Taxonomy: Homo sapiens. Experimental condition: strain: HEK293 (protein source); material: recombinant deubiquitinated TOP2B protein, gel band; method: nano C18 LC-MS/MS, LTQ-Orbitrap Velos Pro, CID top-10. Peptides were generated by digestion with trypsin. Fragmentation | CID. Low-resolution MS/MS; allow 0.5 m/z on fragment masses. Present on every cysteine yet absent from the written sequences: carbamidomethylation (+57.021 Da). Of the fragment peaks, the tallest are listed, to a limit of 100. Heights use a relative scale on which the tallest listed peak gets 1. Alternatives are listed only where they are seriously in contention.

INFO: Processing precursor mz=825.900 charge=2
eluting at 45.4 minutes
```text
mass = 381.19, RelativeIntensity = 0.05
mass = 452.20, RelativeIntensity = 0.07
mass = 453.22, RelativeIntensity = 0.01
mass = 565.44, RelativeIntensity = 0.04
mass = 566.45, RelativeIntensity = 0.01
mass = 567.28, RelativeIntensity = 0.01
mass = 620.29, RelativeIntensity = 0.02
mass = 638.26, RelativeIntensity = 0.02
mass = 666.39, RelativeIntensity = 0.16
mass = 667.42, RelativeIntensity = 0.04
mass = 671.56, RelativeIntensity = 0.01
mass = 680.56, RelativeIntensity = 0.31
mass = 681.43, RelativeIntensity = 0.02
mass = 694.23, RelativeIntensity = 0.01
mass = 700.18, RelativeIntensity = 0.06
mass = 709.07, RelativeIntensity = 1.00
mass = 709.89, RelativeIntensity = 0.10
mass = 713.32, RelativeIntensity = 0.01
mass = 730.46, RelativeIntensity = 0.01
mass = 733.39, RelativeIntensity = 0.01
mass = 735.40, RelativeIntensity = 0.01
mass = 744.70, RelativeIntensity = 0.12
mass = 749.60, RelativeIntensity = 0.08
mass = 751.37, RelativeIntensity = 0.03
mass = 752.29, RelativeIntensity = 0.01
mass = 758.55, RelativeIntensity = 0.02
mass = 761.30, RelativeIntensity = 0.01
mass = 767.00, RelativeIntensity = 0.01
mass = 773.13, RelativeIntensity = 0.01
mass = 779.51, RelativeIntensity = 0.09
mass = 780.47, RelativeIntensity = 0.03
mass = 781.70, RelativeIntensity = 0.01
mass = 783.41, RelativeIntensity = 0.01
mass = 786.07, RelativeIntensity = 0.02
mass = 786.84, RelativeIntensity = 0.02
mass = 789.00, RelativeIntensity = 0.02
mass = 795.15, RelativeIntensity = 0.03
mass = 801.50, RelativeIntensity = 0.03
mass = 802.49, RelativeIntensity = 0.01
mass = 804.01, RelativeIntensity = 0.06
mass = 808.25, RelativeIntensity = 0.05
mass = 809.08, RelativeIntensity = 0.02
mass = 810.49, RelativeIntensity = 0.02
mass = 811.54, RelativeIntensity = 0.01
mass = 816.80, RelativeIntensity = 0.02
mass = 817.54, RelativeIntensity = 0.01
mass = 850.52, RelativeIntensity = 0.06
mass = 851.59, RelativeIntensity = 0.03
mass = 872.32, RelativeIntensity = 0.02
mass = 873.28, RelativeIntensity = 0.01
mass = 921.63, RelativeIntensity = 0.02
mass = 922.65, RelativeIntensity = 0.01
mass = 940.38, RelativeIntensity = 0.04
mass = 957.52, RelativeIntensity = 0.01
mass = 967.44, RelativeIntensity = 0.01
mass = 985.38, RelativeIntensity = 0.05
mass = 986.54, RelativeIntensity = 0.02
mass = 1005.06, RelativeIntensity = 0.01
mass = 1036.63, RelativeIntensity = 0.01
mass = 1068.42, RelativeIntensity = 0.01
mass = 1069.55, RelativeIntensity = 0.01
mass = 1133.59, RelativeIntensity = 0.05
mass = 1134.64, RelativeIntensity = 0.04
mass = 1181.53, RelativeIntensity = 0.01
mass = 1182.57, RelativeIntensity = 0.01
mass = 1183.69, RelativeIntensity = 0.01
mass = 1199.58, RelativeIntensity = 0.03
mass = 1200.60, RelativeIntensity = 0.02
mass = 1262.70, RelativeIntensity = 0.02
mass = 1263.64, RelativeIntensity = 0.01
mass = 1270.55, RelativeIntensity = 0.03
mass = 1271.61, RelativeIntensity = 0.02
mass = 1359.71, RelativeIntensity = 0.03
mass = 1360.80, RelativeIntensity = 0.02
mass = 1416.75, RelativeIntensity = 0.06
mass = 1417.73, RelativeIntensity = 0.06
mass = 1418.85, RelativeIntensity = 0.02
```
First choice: YAGPED[-18.0106]DAAITLAFSK, probability 75%; or YAGPEDD[-18.0106]AAITLAFSK, probability 10%; or YAGPE[-18.0106]DDAAITLAFSK, probability 5%
Same sequence; the site is what is uncertain.
Protein's organism: Homo sapiens; Observed mass: 1649.785 Da
Fragment assignments under the best match:
  381.19 y_3
  452.20 y_4
  565.44 y_5
  666.39 y_6
  779.51 y_7
  850.52 y_8
  1133.59 y_11
  1359.71 y_13
  680.56 y_13²⁺
  1416.75 y_14
  709.07 y_14²⁺
  744.70 y_15²⁺
  801.50 b_8
  985.38 b_10
  1199.58 b_12
  1270.55 b_13
  1417.73 b_14
  453.22 y_4 13C
  566.45 y_5 13C
  667.42 y_6 13C
  780.47 y_7 13C
  802.49 b_8 13C
  851.59 y_8 13C
  986.54 b_10 13C
  1134.64 y_11 13C
  1200.60 b_12 13C
  1271.61 b_13 13C
  1360.80 y_13 13C
  1418.85 b_14 13C